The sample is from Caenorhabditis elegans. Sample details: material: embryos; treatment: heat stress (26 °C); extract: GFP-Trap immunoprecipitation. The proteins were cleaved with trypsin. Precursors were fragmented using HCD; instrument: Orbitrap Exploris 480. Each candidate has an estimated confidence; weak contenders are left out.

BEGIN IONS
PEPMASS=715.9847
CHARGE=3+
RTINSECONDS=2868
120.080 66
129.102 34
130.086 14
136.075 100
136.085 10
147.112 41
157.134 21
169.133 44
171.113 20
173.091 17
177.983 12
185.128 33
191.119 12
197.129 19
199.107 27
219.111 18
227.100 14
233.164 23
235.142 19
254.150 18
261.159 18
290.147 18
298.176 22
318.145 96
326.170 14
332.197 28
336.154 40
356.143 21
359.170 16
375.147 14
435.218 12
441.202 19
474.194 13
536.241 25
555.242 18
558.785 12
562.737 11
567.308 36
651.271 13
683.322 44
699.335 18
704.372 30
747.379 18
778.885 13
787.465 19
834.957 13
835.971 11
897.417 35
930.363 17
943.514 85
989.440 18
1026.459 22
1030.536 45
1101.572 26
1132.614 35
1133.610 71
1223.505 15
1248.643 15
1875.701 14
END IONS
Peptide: ATYVPVEDNMEDVFNM[Oxidation]QK - confident
Calculated mass: 2144.9395 Da | Precursor mass error: -3.3 ppm | Explained intensity: 38% | Bonds covered: 9 of 17 | Protein's organism: Caenorhabditis elegans
Fragment ions: 120.080: immonium F, 129.102: y1-H2O, 130.086: y1-NH3, 136.075: immonium Y, 147.112: y1, 173.091: b2, 318.145: b3-H2O, 326.170: int PVE, 336.154: b3, 435.218: b4, 536.241: y4, 555.242: int PVEDN, 683.322: y5, 897.417: y7, 989.440: b9, 1026.459: y8